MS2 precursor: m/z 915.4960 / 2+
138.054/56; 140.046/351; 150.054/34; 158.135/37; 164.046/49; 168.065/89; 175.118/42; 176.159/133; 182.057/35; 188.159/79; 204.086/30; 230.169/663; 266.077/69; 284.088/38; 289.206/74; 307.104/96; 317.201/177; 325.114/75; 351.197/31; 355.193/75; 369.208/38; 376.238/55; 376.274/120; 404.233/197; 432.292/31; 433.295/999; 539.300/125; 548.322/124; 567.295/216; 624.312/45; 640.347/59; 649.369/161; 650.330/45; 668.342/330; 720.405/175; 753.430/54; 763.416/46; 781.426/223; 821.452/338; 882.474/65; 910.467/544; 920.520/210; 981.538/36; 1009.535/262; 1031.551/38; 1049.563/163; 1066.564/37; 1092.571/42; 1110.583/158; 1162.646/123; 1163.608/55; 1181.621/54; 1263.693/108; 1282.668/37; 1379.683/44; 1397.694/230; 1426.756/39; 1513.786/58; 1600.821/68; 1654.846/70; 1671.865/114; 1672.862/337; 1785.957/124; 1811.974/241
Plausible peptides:
- (tmt)-SSYTLEVTATDGK(tmt)	99%
Monoisotopic mass: 1828.9824 Da | Matched intensity: 73% | Bond coverage: 12 of 12 | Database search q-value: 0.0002 | Observed mass: 1828.977 Da | Residues whose order the peaks leave open: none
Peak assignments:
| m/z | ion |
|---|---|
| 433.295 | y2 |
| 230.169 | cleaved tag |
| 910.467 | b6 |
| 821.452 | y6 |
| 668.342 | b4 |
| 1009.535 | b7 |
| 1397.694 | b11 |
| 781.426 | b5 |
| 567.295 | b3 |
| 920.520 | y7 |
| 404.233 | b2 |
| 317.201 | b1 |
| 720.405 | y5 |
| 1049.563 | y8 |
| 649.369 | y4 |
| 1110.583 | b8 |
| 539.300 | a3 |
| 548.322 | y3 |
| 1162.646 | y9 |
| 376.274 | y1 |
| 1263.693 | y10 |
| 289.206 | a1 |
| 882.474 | a6 |
| 640.347 | a4 |
| 1513.786 | y12 |
| 1163.608 | b9-H2O |
| 376.238 | a2 |
| 1181.621 | b9 |
| 753.430 | a5 |
| 763.416 | b5-H2O |
| 650.330 | b4-H2O |
| 1379.683 | b11-H2O |
| 1092.571 | b8-H2O |
| 1426.756 | y11 |
| 1031.551 | y8-H2O |
| 1282.668 | b10 |
| 981.538 | a7 |

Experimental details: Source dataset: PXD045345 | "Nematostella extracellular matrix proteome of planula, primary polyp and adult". The sample analysed here came from Nematostella vectensis. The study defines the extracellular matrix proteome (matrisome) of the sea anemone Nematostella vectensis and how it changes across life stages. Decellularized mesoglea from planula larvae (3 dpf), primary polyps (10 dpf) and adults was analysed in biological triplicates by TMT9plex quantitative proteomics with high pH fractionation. Experimental condition: material: decellularized mesoglea (extracellular matrix). For digestion, trypsin was used. For these measurements the instrument was Q Exactive.